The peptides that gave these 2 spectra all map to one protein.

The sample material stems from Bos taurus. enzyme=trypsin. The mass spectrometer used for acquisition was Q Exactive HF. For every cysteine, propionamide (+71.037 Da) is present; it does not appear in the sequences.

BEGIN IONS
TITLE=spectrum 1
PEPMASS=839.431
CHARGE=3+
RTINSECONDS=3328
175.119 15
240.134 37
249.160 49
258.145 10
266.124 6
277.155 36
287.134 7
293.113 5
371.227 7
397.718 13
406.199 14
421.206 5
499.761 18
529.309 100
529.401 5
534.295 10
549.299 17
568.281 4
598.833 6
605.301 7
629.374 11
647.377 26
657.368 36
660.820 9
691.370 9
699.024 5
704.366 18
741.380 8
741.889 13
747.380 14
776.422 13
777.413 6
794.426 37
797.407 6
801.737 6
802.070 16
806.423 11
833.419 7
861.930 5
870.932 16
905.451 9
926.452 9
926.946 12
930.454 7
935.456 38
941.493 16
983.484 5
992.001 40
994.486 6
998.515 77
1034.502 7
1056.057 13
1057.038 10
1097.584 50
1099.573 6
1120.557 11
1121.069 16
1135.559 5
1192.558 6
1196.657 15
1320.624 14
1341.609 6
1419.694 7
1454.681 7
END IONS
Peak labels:
ion	m/z
y1	175.119
internal EK-H2O	240.134
a2	249.160
internal EK	258.145
internal HQ	266.124
b2	277.155
internal TGQ	287.134
internal YE	293.113
internal EKL	371.227
y7++	397.718
b3	406.199
internal YEK	421.206
y9++	499.761
y5	529.309
b4	534.295
y10++	549.299
b9++	568.281
y11++	598.833
b5-H2O	629.374
b5	647.377
y6	657.368
b11++	660.820
y13++	691.370
y19+++	704.366
y14++	741.889
y20+++	747.380
b6	776.422
y7-NH3	777.413
y7	794.426
y15-H2O++	797.407
y21+++	801.737
y15++	806.423
parent-H2O+++	833.419
b15++	861.930
y16++	870.932
b7	905.451
y17-H2O++	926.452
y17-NH3++	926.946
b16++	930.454
y17++	935.456
y8	941.493
y18-NH3++	983.484
y18++	992.001
b17++	994.486
y9	998.515
b8	1034.502
y19++	1056.057
y10	1097.584
y20++	1120.557
b9	1135.559
b10	1192.558
y11	1196.657
b11	1320.624
b12	1419.694
Sequence: LYEKLEEETGQVVGFHQPGSIR
Assignment confidence: 0.99

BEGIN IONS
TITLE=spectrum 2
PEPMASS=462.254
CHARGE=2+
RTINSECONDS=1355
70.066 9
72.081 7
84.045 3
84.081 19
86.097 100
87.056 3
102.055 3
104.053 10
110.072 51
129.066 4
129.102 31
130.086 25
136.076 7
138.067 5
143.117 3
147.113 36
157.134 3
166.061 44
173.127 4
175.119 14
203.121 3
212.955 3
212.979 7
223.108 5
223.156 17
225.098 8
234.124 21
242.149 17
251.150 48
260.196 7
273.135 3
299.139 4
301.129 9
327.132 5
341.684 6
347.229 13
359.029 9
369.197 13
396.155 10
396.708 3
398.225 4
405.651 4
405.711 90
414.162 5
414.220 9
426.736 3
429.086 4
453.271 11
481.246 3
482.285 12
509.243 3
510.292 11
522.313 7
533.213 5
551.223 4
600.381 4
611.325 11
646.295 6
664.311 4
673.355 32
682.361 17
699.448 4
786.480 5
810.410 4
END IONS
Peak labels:
ion	m/z
imm K-NH3	84.081
imm L/I	86.097
imm H	110.072
y1-H2O	129.102
y1-NH3	130.086
imm Y	136.076
y1	147.113
a2	223.156
b2	251.150
y2	260.196
internal HY-CO	273.135
internal YY-CO	299.139
internal HY	301.129
internal YY	327.132
y3	347.229
y6-H2O++	396.708
y6++	405.711
y4	510.292
internal HYYS	551.223
b5-H2O	646.295
b5	664.311
y5	673.355
y6	810.410
Sequence: IHYYSIK
Assignment confidence: 0.99

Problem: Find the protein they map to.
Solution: Dimethylglycine dehydrogenase (DMGDH, F1MDJ6).

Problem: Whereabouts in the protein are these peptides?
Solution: IHYYSIK (108-114), LYEKLEEETGQVVGFHQPGSIR (115-136).

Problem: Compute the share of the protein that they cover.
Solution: 29 of 899 residues (3%).